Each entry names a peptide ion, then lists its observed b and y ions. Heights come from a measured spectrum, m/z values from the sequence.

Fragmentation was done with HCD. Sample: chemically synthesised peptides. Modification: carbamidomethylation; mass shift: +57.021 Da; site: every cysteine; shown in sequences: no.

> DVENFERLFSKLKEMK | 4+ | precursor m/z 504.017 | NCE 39
[147.113:1.000][y1] [215.103:0.418][b2] [278.153:0.755][y2] [324.691:0.093][y5²⁺] [388.739:0.065][y6²⁺]
[407.196:0.299][y3] [432.255:0.109][y7²⁺] [470.271:0.048][y11³⁺] [505.789:0.040][y8²⁺] [519.294:0.128][y12³⁺]
[535.291:0.419][y4] [536.291:0.105][b13³⁺] [557.308:0.122][y13³⁺] [562.331:0.048][y9²⁺] [600.322:0.103][y14³⁺]
[633.345:0.059][y15³⁺] [640.381:0.072][y10²⁺] [648.375:0.387][y5] [704.903:0.185][y11²⁺] [776.470:0.136][y6]
[778.437:0.301][y12²⁺] [835.458:0.190][y13²⁺] [863.502:0.153][y7] [1010.570:0.056][y8]

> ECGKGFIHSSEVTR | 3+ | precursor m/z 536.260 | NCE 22
[175.119:0.076][y1] [276.167:0.020][y2] [290.081:0.250][b2] [339.674:0.025][y6²⁺] [347.102:0.021][b3]
[375.235:0.102][y3] [396.689:0.022][b7²⁺] [408.204:0.551][y7²⁺] [464.746:0.070][y8²⁺] [465.219:0.604][b8²⁺]
[475.197:0.016][b4] [504.278:0.116][y4] [508.735:0.310][b9²⁺] [538.280:0.020][y9²⁺] [552.251:0.068][b10²⁺]
[566.791:0.443][y10²⁺] [591.310:0.422][y5] [616.772:0.085][b11²⁺] [630.838:0.118][y11²⁺] [659.349:0.963][y12²⁺]
[666.306:0.035][b12²⁺] [678.342:1.000][y6] [716.830:0.018][b13²⁺] [739.364:0.057][y13²⁺] [792.371:0.108][b7]
[815.401:0.064][y7]

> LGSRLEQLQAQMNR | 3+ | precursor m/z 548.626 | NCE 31
[171.113:0.050][b2] [175.119:0.090][y1] [258.145:0.016][b3] [274.634:0.017][y4²⁺] [289.162:0.082][y2]
[310.153:0.020][y5²⁺] [328.690:0.035][b6²⁺] [374.182:0.012][y6²⁺] [392.719:0.257][b7²⁺] [414.246:0.041][b4]
[420.202:0.237][y3] [430.724:0.006][y7²⁺] [449.261:0.091][b8²⁺] [513.291:0.068][b9²⁺] [548.261:0.633][y4]
[548.809:0.152][b10²⁺] [619.298:1.000][y5] [656.373:0.243][b6] [678.359:0.007][b12²⁺] [737.383:0.081][y12²⁺]
[747.357:0.495][y6] [765.894:0.261][y13²⁺] [784.431:0.713][b7] [860.441:0.105][y7] [897.515:0.264][b8]
[988.499:0.009][y8] [1025.574:0.049][b9] [1096.611:0.023][b10]

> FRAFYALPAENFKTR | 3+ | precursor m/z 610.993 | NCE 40
[175.119:0.368][y1] [276.167:0.178][y2] [276.169:0.178][y4²⁺] [304.177:0.078][b2] [333.190:0.025][y5²⁺]
[343.176:0.010][b5²⁺] [375.214:0.053][b3] [378.695:0.014][b6²⁺] [397.711:0.021][y6²⁺] [404.262:0.139][y3]
[433.230:0.066][y7²⁺] [481.756:0.164][y8²⁺] [522.282:0.206][b4] [551.330:0.166][y4] [665.373:0.333][y5]
[685.346:0.470][b5] [756.383:1.000][b6] [778.406:0.020][b13²⁺] [794.416:0.336][y6] [865.453:0.456][y7]
[869.467:0.282][b7] [962.505:0.801][y8] [1037.557:0.014][b9] [1075.589:0.020][y9] [1166.599:0.013][b10]

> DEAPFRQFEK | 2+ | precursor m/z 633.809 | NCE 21
[147.113:0.211][y1] [245.077:0.246][b2] [276.155:0.088][y2] [316.114:0.124][b3] [423.224:0.036][y3]
[476.256:0.390][y7²⁺] [511.775:0.999][y8²⁺] [551.282:0.012][y4] [560.757:0.051][b9²⁺] [576.296:1.000][y9²⁺]
[707.383:0.022][y5] [716.336:0.017][b6] [844.395:0.036][b7] [951.505:0.181][y7] [991.463:0.081][b8]
[1022.542:0.033][y8] [1120.506:0.201][b9]

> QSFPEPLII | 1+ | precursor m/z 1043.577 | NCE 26
[216.098:0.078][b2] [245.186:0.109][y2] [363.166:0.119][b3] [455.323:0.752][y4] [589.262:0.348][b5]
[681.418:1.000][y6] [799.398:0.209][b7] [828.487:0.286][y7] [912.483:0.303][b8]

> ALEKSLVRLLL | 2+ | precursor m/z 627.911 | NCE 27
[132.102:0.036][y1] [185.128:0.304][b2] [245.186:0.049][y2] [314.171:0.124][b3] [442.266:0.088][b4]
[449.279:0.118][b8²⁺] [471.329:0.349][y8²⁺] [505.821:0.241][b9²⁺] [514.371:0.171][y4] [529.298:0.106][b5]
[535.850:0.476][y9²⁺] [562.364:0.901][b10²⁺] [592.392:0.156][y10²⁺] [613.440:0.214][y5] [642.382:0.072][b6]
[726.524:0.243][y6] [741.451:0.073][b7] [813.556:1.000][y7] [897.552:0.040][b8] [941.651:0.314][y8]
[1010.636:0.047][b9] [1070.693:0.234][y9]

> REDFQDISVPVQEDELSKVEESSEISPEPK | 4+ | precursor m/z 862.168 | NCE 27
[147.113:0.021][y1] [244.166:0.182][y2] [338.656:0.037][b5²⁺] [396.170:0.082][b6²⁺] [452.712:0.057][b7²⁺]
[470.261:0.116][y4] [496.228:0.119][b8²⁺] [548.246:0.036][b4] [557.293:0.148][y5] [670.377:0.092][y6]
[676.305:0.139][b5] [773.386:0.111][y14²⁺] [786.052:0.451][y21³⁺] [791.332:0.302][b6] [799.420:0.071][y7]
[819.074:0.043][y22³⁺] [829.928:0.050][y15²⁺] [886.452:0.092][y8] [894.449:0.056][y16²⁺] [904.416:0.079][b7]
[951.963:0.083][y17²⁺] [991.448:0.219][b8] [1016.484:0.112][y18²⁺] [1058.513:0.043][b18²⁺] [1080.513:0.137][y19²⁺]
[1090.516:0.587][b9] [1100.519:0.032][b29³⁺] [1102.526:0.057][y10] [1108.047:0.068][b19²⁺] [1130.047:0.082][y20²⁺]
[1172.569:0.043][b20²⁺] [1178.574:1.000][y21²⁺] [1231.569:0.079][y11] [1271.624:0.125][y23²⁺] [1286.638:0.035][b11]

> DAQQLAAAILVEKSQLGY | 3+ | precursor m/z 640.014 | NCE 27
[182.081:0.884][y1] [187.071:0.150][b2] [239.103:0.886][y2] [315.130:0.131][b3] [352.187:0.161][y3]
[443.188:0.185][b4] [462.245:0.133][y8²⁺] [518.787:0.106][y9²⁺] [556.273:0.276][b5] [567.277:0.072][y5]
[627.310:0.204][b6] [695.372:0.338][y6] [698.347:0.399][b7] [769.384:0.959][b8] [824.415:0.956][y7]
[882.468:0.649][b9] [923.483:1.000][y8] [995.552:0.200][b10] [1036.567:0.435][y9] [1149.651:0.096][y10]